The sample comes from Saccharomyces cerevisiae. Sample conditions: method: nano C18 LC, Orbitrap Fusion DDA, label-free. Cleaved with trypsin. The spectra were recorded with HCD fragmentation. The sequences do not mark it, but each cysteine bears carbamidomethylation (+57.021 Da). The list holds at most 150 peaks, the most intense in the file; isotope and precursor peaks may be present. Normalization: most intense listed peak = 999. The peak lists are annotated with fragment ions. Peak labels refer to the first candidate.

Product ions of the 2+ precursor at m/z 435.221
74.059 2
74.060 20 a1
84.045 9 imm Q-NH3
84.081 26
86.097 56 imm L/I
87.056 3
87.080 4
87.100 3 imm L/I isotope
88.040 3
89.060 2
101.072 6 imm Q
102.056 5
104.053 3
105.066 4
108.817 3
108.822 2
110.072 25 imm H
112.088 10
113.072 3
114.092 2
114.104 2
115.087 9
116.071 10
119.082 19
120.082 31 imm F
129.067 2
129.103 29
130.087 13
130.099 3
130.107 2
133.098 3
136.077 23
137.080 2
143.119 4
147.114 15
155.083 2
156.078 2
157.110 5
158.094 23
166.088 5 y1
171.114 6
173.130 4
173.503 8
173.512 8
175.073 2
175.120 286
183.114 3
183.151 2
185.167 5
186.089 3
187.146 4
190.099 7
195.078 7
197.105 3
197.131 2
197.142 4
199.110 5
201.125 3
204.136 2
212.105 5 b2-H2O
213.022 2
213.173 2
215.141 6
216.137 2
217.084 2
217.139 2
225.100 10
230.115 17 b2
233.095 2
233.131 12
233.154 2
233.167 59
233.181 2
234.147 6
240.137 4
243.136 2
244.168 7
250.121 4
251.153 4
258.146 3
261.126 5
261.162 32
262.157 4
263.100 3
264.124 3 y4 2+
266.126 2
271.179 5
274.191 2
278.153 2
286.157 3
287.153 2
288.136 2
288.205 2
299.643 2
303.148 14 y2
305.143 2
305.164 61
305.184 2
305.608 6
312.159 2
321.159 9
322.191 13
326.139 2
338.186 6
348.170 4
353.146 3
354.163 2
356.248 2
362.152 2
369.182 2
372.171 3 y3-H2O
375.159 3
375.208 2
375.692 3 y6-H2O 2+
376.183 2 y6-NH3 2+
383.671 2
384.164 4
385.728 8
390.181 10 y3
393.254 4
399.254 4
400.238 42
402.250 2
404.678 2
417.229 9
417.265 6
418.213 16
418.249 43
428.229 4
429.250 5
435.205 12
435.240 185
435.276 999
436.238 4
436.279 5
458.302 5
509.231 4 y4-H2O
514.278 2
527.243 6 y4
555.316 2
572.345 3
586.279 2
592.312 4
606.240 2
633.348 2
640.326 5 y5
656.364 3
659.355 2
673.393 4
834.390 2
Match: TQIHSHF
Chance of being right: 0.75
Next best: none